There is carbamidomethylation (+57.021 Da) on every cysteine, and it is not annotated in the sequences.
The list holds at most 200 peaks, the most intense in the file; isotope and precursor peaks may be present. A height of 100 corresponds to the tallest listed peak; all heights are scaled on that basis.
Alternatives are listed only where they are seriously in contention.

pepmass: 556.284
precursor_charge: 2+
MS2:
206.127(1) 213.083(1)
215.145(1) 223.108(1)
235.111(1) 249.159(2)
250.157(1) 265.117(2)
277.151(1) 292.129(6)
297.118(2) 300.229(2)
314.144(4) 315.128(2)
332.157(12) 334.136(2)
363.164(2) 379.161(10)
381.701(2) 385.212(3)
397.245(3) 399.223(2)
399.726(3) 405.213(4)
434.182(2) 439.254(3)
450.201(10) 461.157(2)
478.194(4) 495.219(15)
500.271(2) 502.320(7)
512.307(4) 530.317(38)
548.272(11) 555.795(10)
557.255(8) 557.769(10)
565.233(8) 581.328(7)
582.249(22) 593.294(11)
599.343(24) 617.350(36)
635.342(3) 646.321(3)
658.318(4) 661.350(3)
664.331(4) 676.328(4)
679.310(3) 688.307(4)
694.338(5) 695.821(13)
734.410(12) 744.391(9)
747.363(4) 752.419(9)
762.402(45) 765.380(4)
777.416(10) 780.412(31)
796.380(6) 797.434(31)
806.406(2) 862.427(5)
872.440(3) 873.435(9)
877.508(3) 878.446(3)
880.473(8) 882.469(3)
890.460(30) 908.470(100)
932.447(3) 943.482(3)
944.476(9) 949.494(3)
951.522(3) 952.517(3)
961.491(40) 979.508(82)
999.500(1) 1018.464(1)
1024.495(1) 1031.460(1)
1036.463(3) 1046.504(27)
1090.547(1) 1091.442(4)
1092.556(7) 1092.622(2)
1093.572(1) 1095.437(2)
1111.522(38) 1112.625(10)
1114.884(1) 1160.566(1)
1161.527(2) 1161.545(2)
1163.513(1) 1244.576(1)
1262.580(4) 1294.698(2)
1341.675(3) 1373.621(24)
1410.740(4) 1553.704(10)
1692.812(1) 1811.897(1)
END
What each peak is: y(3) 332.157, y(4) 495.219, y(5) 582.249, y(6) 796.380, b(4) 530.317, b(5) 617.350, b(6) 780.412, b(7) 908.470, b(8) 979.508, y(3)-H2O 314.144, y(3)-NH3 315.128, y(4)-NH3 478.194, b(4)-H2O 512.307, b(5)-H2O 599.343, b(6)-H2O 762.402, b(6)-H2O++ 381.701, b(7)-H2O 890.460, b(8)-H2O 961.491, a(4) 502.320, a(6) 752.419, a(7) 880.473, internal YQ 292.129, internal YQA 363.164, internal SYQ 379.161, internal SYQA 450.201, internal K[hydroxyisobutyryl]SYQ 593.294
Top candidate: TTLK[hydroxyisobutyryl]SYQAN 90%
Formula: C48H78N12O18
Share of listed intensity explained: 58%
Backbone bonds with an ion: 6 of 8
Protein: Peroxisomal sarcosine oxidase (Pipox, Q9D826)
Specificity: one end was not made by the enzyme
Order not fixed by the main ion series: T1-L3

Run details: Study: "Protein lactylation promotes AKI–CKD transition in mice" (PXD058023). The sample material stems from Mus musculus. Sample details: material: kidney. Proteins were cut into peptides with trypsin. Instrument of acquisition: timsTOF Pro. Fragments with a clear isotope pattern were recalculated as singly charged ions.